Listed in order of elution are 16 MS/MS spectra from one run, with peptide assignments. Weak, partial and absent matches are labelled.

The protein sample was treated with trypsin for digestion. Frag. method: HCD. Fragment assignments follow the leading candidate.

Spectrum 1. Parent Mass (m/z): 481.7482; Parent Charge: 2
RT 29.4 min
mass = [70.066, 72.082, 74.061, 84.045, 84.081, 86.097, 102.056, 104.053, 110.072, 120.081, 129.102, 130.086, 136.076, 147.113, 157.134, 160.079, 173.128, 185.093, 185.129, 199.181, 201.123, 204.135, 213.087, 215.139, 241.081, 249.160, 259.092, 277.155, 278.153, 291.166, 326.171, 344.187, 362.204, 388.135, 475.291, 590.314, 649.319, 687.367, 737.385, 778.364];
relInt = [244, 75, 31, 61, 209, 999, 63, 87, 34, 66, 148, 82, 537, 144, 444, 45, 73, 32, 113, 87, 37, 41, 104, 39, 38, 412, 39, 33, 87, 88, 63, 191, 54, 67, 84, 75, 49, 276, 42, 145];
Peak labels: 147.11: y_1, 278.15: y_2, 649.32: y_5, 778.36: y_6, 185.13: b_2, 129.10: y_1-18, 130.09: y_1-17, 157.13: a_2, 388.14: internal-EEE, 84.05: imm. E-18, 84.08: imm. K-17, 86.10: imm. L/I, 102.06: imm. E, 104.05: imm. M
Potential peptides:
* ALEEEIMK (confidence 0.99)
Intensity explained: 49%; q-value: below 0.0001

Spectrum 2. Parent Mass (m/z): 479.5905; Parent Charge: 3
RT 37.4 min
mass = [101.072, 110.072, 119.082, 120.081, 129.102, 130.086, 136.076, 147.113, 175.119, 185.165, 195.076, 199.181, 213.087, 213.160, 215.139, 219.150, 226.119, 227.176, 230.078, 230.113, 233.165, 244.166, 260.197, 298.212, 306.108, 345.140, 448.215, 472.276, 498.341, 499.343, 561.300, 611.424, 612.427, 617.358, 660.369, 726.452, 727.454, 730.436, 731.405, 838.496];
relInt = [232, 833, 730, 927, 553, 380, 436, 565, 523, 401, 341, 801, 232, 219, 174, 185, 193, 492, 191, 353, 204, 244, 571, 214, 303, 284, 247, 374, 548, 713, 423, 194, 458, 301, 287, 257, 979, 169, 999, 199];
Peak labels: 147.11: y_1, 260.20: y_2, 472.28: y_4, 129.10: y_1-18, 130.09: y_1-17, 195.08: b_2-17, 101.07: imm. Q, 110.07: imm. H, 120.08: imm. F
Potential peptides:
* NPQFLVEHPDLK (confidence 0.90)
Intensity explained: 29%; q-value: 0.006

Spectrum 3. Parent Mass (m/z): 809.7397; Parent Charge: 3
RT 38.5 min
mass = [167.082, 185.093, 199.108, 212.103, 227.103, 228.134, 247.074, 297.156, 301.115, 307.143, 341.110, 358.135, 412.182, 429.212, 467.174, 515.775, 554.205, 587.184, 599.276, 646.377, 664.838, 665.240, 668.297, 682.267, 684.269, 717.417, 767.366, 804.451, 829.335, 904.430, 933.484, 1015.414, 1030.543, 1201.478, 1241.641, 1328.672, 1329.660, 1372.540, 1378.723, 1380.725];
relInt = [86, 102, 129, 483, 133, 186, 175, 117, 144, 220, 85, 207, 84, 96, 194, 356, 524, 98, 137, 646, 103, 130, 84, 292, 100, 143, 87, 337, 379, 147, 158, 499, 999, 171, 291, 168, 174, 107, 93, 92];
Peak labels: 646.38: y_6, 717.42: y_7, 804.45: y_8, 933.48: y_9, 1030.54: y_10, 515.78: y_10^2+, 1241.64: y_12, 1328.67: y_13, 664.84: y_13^2+, 301.12: b_3, 358.14: b_4, 599.28: b_7, 341.11: b_4-17, 668.30: b_8-18, 767.37: b_9-18, 167.08: internal-SP-18, 185.09: internal-SP, 199.11: internal-PT, 212.10: internal-PN, 227.10: internal-PE, 228.13: internal-VQ
Potential peptides:
* DGQGVAASVQSVSPNPESAPTTTVK (confidence 0.90)
Intensity explained: 58%; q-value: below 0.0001

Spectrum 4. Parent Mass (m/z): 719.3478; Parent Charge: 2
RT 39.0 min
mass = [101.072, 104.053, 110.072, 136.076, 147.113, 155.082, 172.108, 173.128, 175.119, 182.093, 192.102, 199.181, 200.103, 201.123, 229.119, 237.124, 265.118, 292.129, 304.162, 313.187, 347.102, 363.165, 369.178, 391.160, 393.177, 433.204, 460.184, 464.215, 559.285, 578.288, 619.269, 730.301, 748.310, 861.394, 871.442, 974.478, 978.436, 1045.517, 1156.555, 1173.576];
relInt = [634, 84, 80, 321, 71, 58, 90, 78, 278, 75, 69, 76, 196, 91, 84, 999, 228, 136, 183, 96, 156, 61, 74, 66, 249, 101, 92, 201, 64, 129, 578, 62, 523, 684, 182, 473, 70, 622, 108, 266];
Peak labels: 175.12: y_1, 304.16: y_2, 433.20: y_3, 619.27: y_5, 748.31: y_6, 861.39: y_7, 974.48: y_8, 1045.52: y_9, 1173.58: y_10, 265.12: b_2, 393.18: b_3, 464.22: b_4, 730.30: y_6-18, 1156.56: y_10-17, 578.29: y_10-18^2+, 559.29: b_5-18, 237.12: a_2, 172.11: internal-QA-28, 200.10: internal-QA, 292.13: internal-YQ, 313.19: internal-QAL, 363.17: internal-YQA, 101.07: imm. Q, 136.08: imm. Y
Potential peptides:
* TYQALLEGEEER (confidence 0.99)
Intensity explained: 84%; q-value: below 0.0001

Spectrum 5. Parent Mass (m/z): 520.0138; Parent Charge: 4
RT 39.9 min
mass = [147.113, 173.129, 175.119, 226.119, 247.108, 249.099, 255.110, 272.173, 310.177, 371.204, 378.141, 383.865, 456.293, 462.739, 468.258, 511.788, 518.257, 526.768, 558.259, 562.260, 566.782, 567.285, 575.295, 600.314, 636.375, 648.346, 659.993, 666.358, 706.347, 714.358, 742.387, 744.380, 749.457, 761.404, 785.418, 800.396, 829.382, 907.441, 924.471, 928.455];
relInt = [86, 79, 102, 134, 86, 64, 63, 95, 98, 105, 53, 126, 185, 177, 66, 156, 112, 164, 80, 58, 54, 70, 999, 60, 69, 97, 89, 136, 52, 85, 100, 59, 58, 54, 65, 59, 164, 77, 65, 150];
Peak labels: 175.12: y_1, 272.17: y_2, 761.40: y_6, 924.47: y_7, 462.74: y_7^2+, 526.77: y_8^2+, 575.30: y_9^2+, 383.87: y_9^3+, 706.35: y_11^2+, 659.99: y_16^3+, 371.20: b_3, 468.26: b_4, 666.36: b_6, 928.46: b_8, 744.38: y_6-17, 907.44: y_7-17, 518.26: y_8-17^2+, 566.78: y_9-17^2+, 226.12: b_4-17^2+, 648.35: b_6-18, 558.26: internal-PPTFD, 567.29: y_9-17^2+ M+1
Potential peptides:
* VDRPPTFDPQYGFERPR (confidence 0.99)
Intensity explained: 66%; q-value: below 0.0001

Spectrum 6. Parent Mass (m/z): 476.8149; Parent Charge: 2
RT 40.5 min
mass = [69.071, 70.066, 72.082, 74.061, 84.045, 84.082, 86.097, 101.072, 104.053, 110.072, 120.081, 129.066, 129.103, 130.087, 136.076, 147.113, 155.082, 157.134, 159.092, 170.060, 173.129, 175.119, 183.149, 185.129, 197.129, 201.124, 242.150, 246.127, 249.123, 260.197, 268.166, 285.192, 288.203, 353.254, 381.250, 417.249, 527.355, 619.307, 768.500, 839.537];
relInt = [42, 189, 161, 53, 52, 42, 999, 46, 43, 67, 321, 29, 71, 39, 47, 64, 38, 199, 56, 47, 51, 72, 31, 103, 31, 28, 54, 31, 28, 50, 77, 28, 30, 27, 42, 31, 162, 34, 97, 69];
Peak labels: 147.11: y_1, 260.20: y_2, 527.36: y_5, 768.50: y_8, 839.54: y_9, 185.13: b_2, 242.15: b_3, 129.10: y_1-18, 130.09: y_1-17, 157.13: a_2, 101.07: internal-AG-28, 129.07: internal-AG, 155.08: internal-PG, 268.17: internal-LPG, 381.25: internal-LPGI, 70.07: imm. P, 84.08: imm. K-17, 86.10: imm. L/I
Potential peptides:
* IAGALPGIIK (confidence 0.99)
Intensity explained: 64%; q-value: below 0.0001

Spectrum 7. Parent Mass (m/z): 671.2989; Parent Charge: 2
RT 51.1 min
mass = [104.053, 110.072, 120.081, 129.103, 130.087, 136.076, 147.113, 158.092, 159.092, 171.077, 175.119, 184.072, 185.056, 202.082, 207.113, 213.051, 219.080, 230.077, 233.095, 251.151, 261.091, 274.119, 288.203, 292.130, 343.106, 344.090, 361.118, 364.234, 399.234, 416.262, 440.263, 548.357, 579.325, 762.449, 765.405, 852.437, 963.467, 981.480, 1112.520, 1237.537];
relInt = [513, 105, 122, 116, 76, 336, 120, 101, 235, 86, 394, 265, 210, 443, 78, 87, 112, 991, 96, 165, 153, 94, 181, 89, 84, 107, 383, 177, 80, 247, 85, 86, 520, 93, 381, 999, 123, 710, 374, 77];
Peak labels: 175.12: y_1, 288.20: y_2, 416.26: y_3, 579.33: y_4, 765.41: y_5, 852.44: y_6, 981.48: y_7, 1112.52: y_8, 230.08: b_2, 361.12: b_3, 158.09: y_1-17, 399.23: y_3-17, 963.47: y_7-18, 213.05: b_2-17, 343.11: b_3-18, 344.09: b_3-17, 202.08: a_2, 233.10: internal-ME-28, 261.09: internal-ME, 274.12: internal-SW, 292.13: internal-YQ, 104.05: imm. M, 136.08: imm. Y, 159.09: imm. W
Potential peptides:
* NDMESWYQLR (confidence 0.99)
Intensity explained: 80%; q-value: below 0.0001

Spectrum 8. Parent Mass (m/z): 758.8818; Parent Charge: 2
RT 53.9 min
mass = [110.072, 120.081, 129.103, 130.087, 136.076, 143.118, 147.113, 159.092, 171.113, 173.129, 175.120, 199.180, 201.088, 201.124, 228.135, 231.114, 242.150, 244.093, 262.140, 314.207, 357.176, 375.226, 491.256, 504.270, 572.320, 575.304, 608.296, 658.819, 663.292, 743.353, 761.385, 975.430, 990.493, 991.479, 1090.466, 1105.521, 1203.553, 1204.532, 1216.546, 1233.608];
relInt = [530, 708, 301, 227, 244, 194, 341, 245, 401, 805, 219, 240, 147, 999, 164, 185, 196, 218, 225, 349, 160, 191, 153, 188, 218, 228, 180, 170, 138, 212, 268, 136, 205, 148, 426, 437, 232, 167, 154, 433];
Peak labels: 147.11: y_1, 491.26: y_4, 743.35: y_6, 975.43: y_8, 1090.47: y_9, 1203.55: y_10, 658.82: y_11^2+, 201.12: b_2, 314.21: b_3, 129.10: y_1-18, 130.09: y_1-17, 173.13: a_2, 110.07: imm. H, 159.09: imm. W
Potential peptides:
* SLLLDTMHDASWK (confidence 0.95)
Intensity explained: 45%; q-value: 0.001
Probable co-eluting peptide: IGLQDTQWAELDK, charge 2, m/z 758.89; its peaks: 171.11: b_2, 262.14: y_2, 375.23: y_3, 504.27: y_4, 575.30: y_5, 761.39: y_6, 990.49: y_8, 1105.52: y_9

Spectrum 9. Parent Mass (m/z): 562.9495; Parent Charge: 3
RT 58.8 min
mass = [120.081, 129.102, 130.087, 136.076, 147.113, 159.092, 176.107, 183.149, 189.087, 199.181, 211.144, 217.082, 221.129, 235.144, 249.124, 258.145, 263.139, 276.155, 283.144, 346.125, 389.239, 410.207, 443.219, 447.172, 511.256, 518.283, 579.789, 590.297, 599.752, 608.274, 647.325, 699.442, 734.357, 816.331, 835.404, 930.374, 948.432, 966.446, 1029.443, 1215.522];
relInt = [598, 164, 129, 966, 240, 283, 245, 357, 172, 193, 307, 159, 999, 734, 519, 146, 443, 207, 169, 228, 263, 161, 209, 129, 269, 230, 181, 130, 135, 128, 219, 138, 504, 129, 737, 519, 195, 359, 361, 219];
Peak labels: 147.11: y_1, 276.16: y_2, 389.24: y_3, 518.28: y_4, 647.33: y_5, 734.36: y_6, 835.40: y_7, 966.45: y_8, 263.14: b_2, 410.21: b_3, 511.26: b_4, 129.10: y_1-18, 130.09: y_1-17, 258.15: y_2-18, 948.43: y_8-18, 579.79: y_10-18^2+, 590.30: b_5-18, 235.14: a_2, 183.15: internal-PL-28, 189.09: internal-TS, 211.14: internal-PL, 217.08: internal-SE, 346.13: internal-SEE, 447.17: internal-TSEE, 120.08: imm. F, 136.08: imm. Y
Potential peptides:
* VYFTPLMTSEELEK (confidence 0.99)
Intensity explained: 66%; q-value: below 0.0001
Probable co-eluting peptide: TFLIWVNEEDHMR, charge 3, m/z 563.94; its peaks: 249.12: b_2, 443.22: y_3, 816.33: y_6, 930.37: y_7, 1029.44: y_8, 1215.52: y_9

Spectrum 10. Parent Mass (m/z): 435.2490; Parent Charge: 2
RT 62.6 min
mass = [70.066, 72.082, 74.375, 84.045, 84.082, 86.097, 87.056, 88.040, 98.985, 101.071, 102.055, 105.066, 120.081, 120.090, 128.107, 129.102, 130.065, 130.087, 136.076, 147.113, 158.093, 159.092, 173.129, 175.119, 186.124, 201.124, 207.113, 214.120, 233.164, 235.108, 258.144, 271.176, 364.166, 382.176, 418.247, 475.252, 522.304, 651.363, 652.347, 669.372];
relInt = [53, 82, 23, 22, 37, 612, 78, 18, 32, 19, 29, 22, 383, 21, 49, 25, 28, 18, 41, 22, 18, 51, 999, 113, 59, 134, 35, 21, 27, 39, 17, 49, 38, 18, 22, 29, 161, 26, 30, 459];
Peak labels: 175.12: y_1, 522.30: y_4, 669.37: y_5, 201.12: b_2, 158.09: y_1-17, 271.18: y_2-17, 418.25: y_3-17, 651.36: y_5-18, 652.35: y_5-17, 173.13: a_2, 207.11: internal-FS-28, 235.11: internal-FS, 364.17: internal-FSF-18, 382.18: internal-FSF, 86.10: imm. L/I, 120.08: imm. F
Potential peptides:
* SIFSFLR (confidence 0.65)
* SLFSFIR (confidence 0.20)
* none of these (confidence 0.15)
I/L variants: identical fragment masses.

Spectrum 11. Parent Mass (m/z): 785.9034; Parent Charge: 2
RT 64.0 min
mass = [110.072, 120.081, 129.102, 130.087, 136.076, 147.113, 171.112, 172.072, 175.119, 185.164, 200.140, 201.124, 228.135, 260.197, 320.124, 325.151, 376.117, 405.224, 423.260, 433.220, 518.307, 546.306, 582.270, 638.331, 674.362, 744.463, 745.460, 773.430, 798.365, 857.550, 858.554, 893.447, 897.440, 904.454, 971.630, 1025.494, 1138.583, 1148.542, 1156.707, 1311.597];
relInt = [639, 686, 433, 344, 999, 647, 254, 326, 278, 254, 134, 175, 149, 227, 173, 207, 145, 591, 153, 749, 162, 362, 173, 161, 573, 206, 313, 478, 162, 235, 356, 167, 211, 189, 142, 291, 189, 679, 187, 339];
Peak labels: 147.11: y_1, 260.20: y_2, 423.26: y_3, 798.37: y_6, 897.44: y_7, 1025.49: y_8, 1138.58: y_9, 638.33: y_10^2+, 433.22: b_4, 546.31: b_5, 674.36: b_6, 773.43: b_7, 1148.54: b_10, 1311.60: b_11, 129.10: y_1-18, 130.09: y_1-17, 405.22: a_4, 518.31: a_5, 200.14: internal-QV-28, 228.14: internal-QV, 376.12: internal-MED, 110.07: imm. H, 136.08: imm. Y
Potential peptides:
* (pyro)-QLAHLQVMEDYIK (confidence 0.99)
Intensity explained: 67%; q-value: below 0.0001

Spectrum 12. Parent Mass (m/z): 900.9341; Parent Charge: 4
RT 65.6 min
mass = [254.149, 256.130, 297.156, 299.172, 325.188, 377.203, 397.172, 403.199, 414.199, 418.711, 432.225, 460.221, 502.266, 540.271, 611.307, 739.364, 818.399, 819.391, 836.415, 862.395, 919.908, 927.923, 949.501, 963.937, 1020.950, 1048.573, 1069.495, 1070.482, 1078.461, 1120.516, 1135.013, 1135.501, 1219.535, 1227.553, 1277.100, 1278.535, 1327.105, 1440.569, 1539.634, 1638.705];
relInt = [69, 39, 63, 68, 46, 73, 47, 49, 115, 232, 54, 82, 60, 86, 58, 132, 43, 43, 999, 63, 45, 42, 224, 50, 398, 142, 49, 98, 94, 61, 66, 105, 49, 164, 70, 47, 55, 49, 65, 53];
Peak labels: 377.20: y_3, 540.27: y_4, 611.31: y_5, 739.36: y_7, 836.42: y_8, 418.71: y_8^2+, 949.50: y_9, 1048.57: y_10, 299.17: b_3, 414.20: b_4, 1227.55: b_24^2+, 297.16: y_5-18^2+, 818.40: y_8-18, 819.39: y_8-17, 397.17: b_4-17, 256.13: internal-PSA, 403.20: internal-PSAF, 460.22: internal-PGAAY, 502.27: internal-PSAFV
Potential peptides:
* ANLDPSAFVVYQGHHGDAGAEMADVVLPGAAYTEK (confidence 0.90)
Intensity explained: 63%; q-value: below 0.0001

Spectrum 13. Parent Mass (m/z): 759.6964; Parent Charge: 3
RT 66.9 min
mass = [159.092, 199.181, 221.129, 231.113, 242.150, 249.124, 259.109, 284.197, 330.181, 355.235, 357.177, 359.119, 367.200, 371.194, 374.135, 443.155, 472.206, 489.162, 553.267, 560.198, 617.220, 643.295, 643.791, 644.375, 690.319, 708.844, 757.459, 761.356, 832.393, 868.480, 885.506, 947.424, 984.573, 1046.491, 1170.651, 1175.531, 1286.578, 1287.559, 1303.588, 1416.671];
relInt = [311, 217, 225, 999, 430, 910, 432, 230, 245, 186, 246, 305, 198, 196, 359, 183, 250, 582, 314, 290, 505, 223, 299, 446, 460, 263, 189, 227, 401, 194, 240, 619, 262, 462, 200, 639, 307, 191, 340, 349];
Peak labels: 367.20: y_3, 553.27: y_5, 690.32: y_6, 761.36: y_7, 832.39: y_8, 947.42: y_9, 1046.49: y_10, 1175.53: y_11, 1303.59: y_12, 1416.67: y_13, 708.84: y_13^2+, 1286.58: y_12-17, 643.30: y_12-18^2+, 643.79: y_12-17^2+, 259.11: b_2-18, 374.14: b_3-18, 489.16: b_4-18, 560.20: b_5-18, 617.22: b_6-18, 249.12: a_2, 242.15: internal-LQ, 284.20: internal-GLI, 355.24: internal-ILQ, 357.18: internal-QEV, 359.12: internal-DDAG, 371.19: internal-LQE, 472.21: internal-QEVD
Potential peptides:
* EFDDAGLILQEVDAAHADGYK (confidence 0.99)
Intensity explained: 72%; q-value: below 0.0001

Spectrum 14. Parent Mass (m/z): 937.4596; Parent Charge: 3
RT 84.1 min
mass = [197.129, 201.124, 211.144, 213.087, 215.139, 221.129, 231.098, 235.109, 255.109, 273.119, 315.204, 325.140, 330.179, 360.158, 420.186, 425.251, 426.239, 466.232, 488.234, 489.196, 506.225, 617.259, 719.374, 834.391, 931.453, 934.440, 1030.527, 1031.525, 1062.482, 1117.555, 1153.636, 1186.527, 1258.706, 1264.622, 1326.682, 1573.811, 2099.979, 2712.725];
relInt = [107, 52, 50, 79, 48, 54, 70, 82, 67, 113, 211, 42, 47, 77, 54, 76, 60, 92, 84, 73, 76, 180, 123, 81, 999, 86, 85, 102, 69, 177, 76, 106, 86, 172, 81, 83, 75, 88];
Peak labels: 315.20: y_3, 719.37: y_6, 834.39: y_7, 931.45: y_8, 466.23: y_8^2+, 1030.53: y_9, 1117.56: y_10, 1264.62: y_11, 273.12: b_3, 201.12: y_2-17, 425.25: y_4-18, 426.24: y_4-17, 255.11: b_3-18, 197.13: internal-VP, 213.09: internal-PD, 231.10: internal-TE, 235.11: internal-FS, 360.16: internal-PDF, 489.20: internal-PDFE, 617.26: internal-PDFEQ, 1031.53: y_9 M+1
Potential peptides:
* GQSLMSESINGVTEIFSVPDFEQPAK (confidence 0.90)
Intensity explained: 72%; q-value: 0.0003

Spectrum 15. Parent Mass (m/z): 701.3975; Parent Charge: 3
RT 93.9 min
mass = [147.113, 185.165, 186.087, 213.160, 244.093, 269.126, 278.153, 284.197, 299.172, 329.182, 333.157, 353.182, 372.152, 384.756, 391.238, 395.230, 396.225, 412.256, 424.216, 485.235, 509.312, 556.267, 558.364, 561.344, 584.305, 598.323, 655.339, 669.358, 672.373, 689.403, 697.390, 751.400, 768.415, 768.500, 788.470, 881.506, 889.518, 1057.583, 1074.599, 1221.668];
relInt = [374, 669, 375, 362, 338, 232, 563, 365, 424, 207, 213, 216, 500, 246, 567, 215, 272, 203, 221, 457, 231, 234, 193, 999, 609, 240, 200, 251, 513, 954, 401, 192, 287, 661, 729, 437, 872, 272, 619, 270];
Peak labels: 147.11: y_1, 278.15: y_2, 391.24: y_3, 561.34: y_5, 689.40: y_6, 788.47: y_7, 889.52: y_8, 1074.60: y_10, 1221.67: y_11, 213.16: b_2, 584.31: b_5, 697.39: b_6, 881.51: b_8, 672.37: y_6-17, 751.40: b_7-17, 185.17: a_2, 186.09: internal-GQ, 244.09: internal-DQ, 284.20: internal-GLL, 299.17: internal-QGL, 329.18: internal-QTV, 333.16: internal-FGQ, 372.15: internal-DQQ, 412.26: internal-QGLL, 485.24: internal-LDQQ
Potential peptides:
* VLDQQIALFGQTVQGLLMK (confidence 0.99)
Intensity explained: 75%; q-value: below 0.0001

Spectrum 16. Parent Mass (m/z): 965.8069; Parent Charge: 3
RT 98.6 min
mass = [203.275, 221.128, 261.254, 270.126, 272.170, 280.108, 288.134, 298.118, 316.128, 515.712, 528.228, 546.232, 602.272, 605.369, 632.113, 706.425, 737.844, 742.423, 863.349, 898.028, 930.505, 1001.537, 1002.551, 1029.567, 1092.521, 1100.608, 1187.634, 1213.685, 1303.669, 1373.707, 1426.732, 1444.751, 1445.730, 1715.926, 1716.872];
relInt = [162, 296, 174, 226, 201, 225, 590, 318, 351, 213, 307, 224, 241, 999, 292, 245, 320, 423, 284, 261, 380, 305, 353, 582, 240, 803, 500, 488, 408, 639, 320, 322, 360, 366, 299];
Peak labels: 605.37: y_5, 742.42: y_6, 930.51: y_8, 1001.54: y_9, 1100.61: y_10, 1187.63: y_11, 1373.71: y_13, 1444.75: y_14, 1715.93: y_17, 316.13: b_2, 1426.73: y_14-18, 298.12: b_2-18, 546.23: b_4-18, 863.35: b_7-18, 288.13: a_2
Potential peptides:
* EWFTMDALWSALAADSVASTHPLTFK (confidence 0.90)
Intensity explained: 54%; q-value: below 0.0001